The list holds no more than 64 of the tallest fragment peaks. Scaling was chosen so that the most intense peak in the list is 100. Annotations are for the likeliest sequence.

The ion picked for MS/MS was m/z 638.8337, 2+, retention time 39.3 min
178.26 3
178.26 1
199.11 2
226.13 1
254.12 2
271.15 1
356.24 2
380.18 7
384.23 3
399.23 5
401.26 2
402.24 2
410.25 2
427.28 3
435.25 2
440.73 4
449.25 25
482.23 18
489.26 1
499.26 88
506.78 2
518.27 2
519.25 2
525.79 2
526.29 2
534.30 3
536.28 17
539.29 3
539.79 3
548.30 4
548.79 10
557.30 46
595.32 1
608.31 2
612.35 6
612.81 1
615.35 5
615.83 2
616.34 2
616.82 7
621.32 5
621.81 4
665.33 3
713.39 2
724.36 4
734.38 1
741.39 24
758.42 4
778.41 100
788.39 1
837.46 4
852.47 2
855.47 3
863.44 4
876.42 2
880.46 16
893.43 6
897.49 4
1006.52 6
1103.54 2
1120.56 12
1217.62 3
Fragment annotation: [(380.18, "y3"), (536.28, "y4"), (665.33, "y5"), (778.41, "y6"), (893.43, "y7"), (1006.52, "y8"), (1120.56, "y9"), (271.15, "b2"), (384.23, "b3"), (499.26, "b4"), (612.35, "b5"), (741.39, "b6"), (897.49, "b7"), (449.25, "b7++"), (548.30, "b9++"), (518.27, "y4-H2O"), (519.25, "y4-NH3"), (876.42, "y7-NH3"), (1103.54, "y9-NH3"), (254.12, "b2-NH3"), (482.23, "b4-NH3"), (595.32, "b5-NH3"), (724.36, "b6-NH3"), (880.46, "b7-NH3"), (440.73, "b7-NH3++"), (489.26, "b8-NH3++"), (539.29, "b9-H2O++"), (539.79, "b9-NH3++"), (356.24, "a3"), (713.39, "a6"), (199.11, "internal PT"), (399.23, "internal IER")]
Shortlist:
1. RNLDIERPTY, probability 0.99
Mods: none | Formula: C55H89N17O18 | Calculated monoisotopic mass: 1275.6571 Da | Precursor error: -3.4 ppm | Explained intensity: 74% | Bonds covered: 8 of 9 | Neutral mass: 1275.653 Da | Residues the ladder does not order: P8-T9

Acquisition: The biological material was derived from Homo sapiens. Conditions of this sample: material: brain tumor tissue; clinical group: medulloblastoma; extract: HLA class I immunoprecipitation (W6/32). Note that the peptides were measured with no protease digestion. Data were collected with CID fragmentation on Orbitrap Fusion Lumos.